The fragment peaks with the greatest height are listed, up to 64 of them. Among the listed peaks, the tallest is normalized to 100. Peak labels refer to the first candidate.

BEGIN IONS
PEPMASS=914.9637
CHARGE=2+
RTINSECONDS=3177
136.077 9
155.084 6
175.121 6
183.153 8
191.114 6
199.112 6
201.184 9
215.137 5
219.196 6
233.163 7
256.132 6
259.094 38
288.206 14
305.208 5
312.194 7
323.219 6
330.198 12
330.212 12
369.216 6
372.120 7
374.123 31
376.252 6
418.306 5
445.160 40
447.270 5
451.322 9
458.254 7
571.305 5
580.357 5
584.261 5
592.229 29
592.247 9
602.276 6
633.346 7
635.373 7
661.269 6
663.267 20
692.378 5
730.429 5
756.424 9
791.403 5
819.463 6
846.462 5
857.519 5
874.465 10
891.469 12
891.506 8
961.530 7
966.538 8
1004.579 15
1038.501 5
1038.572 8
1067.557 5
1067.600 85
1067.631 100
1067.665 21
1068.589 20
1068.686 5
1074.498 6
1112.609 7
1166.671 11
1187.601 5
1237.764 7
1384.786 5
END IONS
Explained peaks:
y3+	330.198
y3-H2O+	312.194
y5+	458.254
b6+	602.276
y4-H2O+	369.216
b10+	1074.498
b6-H2O+	584.261
y2-H2O+	215.137
b11+	1187.601
Peptide: IGTDQSLTEEILAAGPTL [very likely, 90%]
Mods: none | Chemical formula: C79H133N19O30 | Theoretical neutral mass: 1827.9466 Da | Precursor error: -18.4 ppm | Matched intensity: 8% | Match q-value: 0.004 | Residues the ladder does not order: I1-S6, L7-E10, L12-A13, A14-G15, P16-L18

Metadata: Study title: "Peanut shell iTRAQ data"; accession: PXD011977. The analysed material came from Arachis hypogaea. The sample: run type: fraction series; material: shell; extract: high-pH reversed-phase peptide fraction; itraq channels: mixed treatment conditions. Protein cleavage by trypsin. The experiment used TripleTOF 5600 as its mass spectrometer.